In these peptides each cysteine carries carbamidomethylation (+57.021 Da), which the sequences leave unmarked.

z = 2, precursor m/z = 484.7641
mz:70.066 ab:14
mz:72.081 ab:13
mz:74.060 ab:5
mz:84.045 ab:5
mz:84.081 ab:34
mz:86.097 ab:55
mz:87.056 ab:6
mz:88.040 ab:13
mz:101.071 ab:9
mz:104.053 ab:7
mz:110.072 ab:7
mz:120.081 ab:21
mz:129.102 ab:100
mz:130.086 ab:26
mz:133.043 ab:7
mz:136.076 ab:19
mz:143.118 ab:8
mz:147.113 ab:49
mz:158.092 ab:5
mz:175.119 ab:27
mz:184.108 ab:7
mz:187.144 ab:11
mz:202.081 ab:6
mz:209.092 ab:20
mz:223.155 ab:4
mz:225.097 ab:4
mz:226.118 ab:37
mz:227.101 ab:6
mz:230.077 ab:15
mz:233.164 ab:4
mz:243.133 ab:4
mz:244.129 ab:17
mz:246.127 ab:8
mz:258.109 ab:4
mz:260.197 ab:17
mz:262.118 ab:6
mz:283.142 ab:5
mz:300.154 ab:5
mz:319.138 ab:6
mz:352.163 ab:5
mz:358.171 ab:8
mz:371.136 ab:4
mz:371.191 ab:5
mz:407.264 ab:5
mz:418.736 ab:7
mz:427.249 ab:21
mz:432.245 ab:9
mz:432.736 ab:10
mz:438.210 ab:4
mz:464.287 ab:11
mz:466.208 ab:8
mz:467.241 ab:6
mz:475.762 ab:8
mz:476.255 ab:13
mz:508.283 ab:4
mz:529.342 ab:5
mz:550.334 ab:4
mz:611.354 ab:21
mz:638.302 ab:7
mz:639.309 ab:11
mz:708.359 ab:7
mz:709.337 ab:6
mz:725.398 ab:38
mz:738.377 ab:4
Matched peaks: 84.081 imm. K-NH3; 86.097 imm. L/I; 87.056 imm. N; 88.040 a1+; 120.081 imm. F; 129.102 y1-H2O+; 130.086 y1-NH3+; 147.113 y1+; 226.118 b2-H2O+; 227.101 b2-NH3+; 244.129 b2+; 260.197 y2+; 262.118 NF internal; 319.138 NFG internal; 352.163 FGF internal; 358.171 b3+; 407.264 y3+; 418.736 y7-NH3++; 427.249 y7++; 464.287 y4+; 466.208 NFGF internal; 475.762 precursor-H2O++; 476.255 precursor-NH3++; 611.354 y5+; 725.398 y6+
Likeliest peptide: DKNFGFIK
Assignment confidence: 99%
Not ruled out: none in contention
Modifications: none; Theoretical neutral mass: 967.5127 Da; Bonds covered: 7 of 7; Protein match: Uncharacterized protein (PSYICH_LOCUS4319, A0A9P0GB91); Location: 479-486

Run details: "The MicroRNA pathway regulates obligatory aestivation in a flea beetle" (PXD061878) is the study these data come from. Organism(s): Psylliodes chrysocephalus. Sample details: material: whole body, adult females (pool of 4). Enzyme: trypsin. The peptide ions were fragmented by HCD; the mass spectrometer was Q Exactive.